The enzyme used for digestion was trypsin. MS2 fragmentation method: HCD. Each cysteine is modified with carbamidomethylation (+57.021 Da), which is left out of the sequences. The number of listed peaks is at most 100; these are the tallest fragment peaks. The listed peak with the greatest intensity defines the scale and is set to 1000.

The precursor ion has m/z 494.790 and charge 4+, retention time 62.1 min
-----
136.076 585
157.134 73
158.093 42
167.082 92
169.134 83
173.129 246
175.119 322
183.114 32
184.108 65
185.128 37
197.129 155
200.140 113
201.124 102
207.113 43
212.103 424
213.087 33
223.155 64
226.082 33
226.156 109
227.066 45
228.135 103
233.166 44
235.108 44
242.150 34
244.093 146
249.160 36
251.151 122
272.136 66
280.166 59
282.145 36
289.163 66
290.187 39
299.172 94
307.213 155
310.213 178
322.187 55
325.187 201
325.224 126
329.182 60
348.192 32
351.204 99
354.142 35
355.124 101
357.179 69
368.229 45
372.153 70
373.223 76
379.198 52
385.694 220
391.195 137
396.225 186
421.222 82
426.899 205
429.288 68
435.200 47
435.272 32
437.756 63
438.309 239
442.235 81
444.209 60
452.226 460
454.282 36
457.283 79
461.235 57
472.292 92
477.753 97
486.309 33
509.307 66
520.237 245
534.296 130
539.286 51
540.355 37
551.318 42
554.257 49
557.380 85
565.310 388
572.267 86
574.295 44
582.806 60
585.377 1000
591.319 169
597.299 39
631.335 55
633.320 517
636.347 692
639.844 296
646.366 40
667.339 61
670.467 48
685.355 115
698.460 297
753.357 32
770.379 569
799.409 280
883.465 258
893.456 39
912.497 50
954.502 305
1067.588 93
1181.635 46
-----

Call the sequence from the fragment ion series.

The precursor m/z of 494.790 at charge 4+ translates to a neutral mass of 1975.131 Da.

y ladder, read from the C-terminal end, beginning with water plus a proton (19.018):
y1 175.119: +156.101 = R
y3 391.195: +216.076 = a gap, perhaps D + T, or E + S
y4 520.237: +129.042 = E
y5 633.320: +113.083 = L/I
y6 770.379: +137.059 = H
y7 883.465: +113.086 = L/I
y8 954.502: +71.037 = A
y9 1067.588: +113.086 = L/I
y10 1181.635: +114.047 = N
From the last y ion to the whole peptide (MH+): 794.50 = an unassigned stretch

Series: b; read from: N-terminus; start: a proton (1.007):
b2 226.156: +225.149 = a gap, perhaps K + P
b3 325.224: +99.068 = V
b4 438.309: +113.085 = L/I
b5 585.377: +147.068 = F
b6 698.460: +113.083 = L/I

b 698.460 plus y 1181.635 differs from the neutral mass plus two protons by 97.05 = P

These singly charged ions give only part of the sequence: [225.149 Da]VLFLPNLALHLE[216.076 Da]R. Each L may be isoleucine.

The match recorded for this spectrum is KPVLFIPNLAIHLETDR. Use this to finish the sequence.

Gap 225.149 -> KP (225.148)
Gap 216.076 -> TD (216.075)
The peptide's calculated mass is 1975.125 Da.

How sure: almost certain
Peak labels: 157.134 [LA-CO internal], 158.093 [y1-NH3], 169.134 [PV-CO internal], 175.119 [y1], 184.108 [PN-CO internal], 185.128 [LA internal], 197.129 [PV internal], 200.140 [NL-CO internal], 212.103 [PN internal], 223.155 [IH-CO internal], 226.156 [b2], 228.135 [NL internal], 251.151 [IH internal], 272.136 [y2-H2O], 299.172 [NLA internal], 307.213 [b3-H2O], 310.213 [PVL internal], 322.187 [AIH internal], 325.187 [IPN internal], 325.224 [b3], 385.694 [y6²⁺], 391.195 [y3], 396.225 [PNLA internal], 426.899 [y11³⁺], 435.272 [LAIH internal], 438.309 [b4], 442.235 [y7²⁺], 457.283 [PVLF internal], 477.753 [y8²⁺], 486.309 [b13³⁺], 509.307 [PNLAI internal], 520.237 [y4], 534.296 [y9²⁺], 557.380 [a5], 582.806 [y10-NH3²⁺], 585.377 [b5], 591.319 [y10²⁺], 631.335 [y11-NH3²⁺], 633.320 [y5], 639.844 [y11²⁺], 646.366 [PNLAIH internal], 670.467 [a6], 698.460 [b6], 753.357 [y6-NH3], 770.379 [y6], 883.465 [y7], 954.502 [y8], 1067.588 [y9], 1181.635 [y10]